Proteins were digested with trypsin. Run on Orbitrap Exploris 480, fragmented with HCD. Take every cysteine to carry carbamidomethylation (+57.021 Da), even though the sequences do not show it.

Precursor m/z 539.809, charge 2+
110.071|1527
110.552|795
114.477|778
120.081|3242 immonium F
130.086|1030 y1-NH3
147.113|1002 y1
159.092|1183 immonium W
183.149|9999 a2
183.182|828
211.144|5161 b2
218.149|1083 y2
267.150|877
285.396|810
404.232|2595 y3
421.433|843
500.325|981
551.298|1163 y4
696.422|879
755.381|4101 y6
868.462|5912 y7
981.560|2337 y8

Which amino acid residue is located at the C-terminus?
That is lysine (K).

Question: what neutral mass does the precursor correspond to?
1077.603 Da. Working: subtract the proton mass 1.00728 from the m/z, then multiply by 2.

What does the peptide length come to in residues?
Peptide length = 9 residues.

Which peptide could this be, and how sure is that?
PLIGFFWAK, 0.99

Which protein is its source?
Squalene monooxygenase (Sqle, P52019), residues 73 to 81.

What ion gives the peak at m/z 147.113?
At m/z 147.113 the ion is y1, which denotes the last residue (K), charge 1+.